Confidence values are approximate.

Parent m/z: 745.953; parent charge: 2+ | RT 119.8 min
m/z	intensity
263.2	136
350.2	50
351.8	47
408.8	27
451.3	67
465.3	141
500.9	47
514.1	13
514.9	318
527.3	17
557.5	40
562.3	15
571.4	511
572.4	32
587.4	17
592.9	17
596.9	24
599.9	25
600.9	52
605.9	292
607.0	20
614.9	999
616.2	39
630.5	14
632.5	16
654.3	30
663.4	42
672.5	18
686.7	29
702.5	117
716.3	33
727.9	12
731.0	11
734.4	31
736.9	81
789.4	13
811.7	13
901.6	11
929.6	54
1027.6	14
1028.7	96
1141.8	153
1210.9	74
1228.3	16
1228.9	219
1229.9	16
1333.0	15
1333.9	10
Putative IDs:
#1 (+229.16)-K(+229.16)DGGIVLSPF	confident
Calculated mass: 1489.8910 Da
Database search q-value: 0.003
Protein match: Glycoprotein 25l (PAPYR_1553, A0ABQ8UWD0)
Taxon: Paratrimastix pyriformis
Neutral mass: 1489.891 Da
Specificity: one end was not made by the enzyme
Fragment ions: 263.2 y2; 350.2 y3; 702.5 b2; 929.6 b5; 465.3 b5^2+; 1028.7 b6; 514.9 b6^2+; 1141.8 b7; 571.4 b7^2+; 1228.9 b8; 614.9 b8^2+; 663.4 b9^2+; 1210.9 b8-18; 605.9 b8-18^2+; 736.9 precursor-18^2+; 1229.9 b8 isotope

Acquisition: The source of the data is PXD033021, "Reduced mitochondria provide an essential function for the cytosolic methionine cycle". Species sampled: Paratrimastix pyriformis. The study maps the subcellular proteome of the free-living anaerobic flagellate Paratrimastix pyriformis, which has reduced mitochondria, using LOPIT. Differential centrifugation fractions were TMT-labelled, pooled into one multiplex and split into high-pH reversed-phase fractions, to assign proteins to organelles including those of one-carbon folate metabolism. Recorded for this sample: material: cells; tmt channels: differential centrifugation subcellular fractions (LOPIT). Enzyme: trypsin. MS instrument: Orbitrap Fusion | fragmentation: CID. Fragment masses are of low resolution, good to about 0.5 m/z.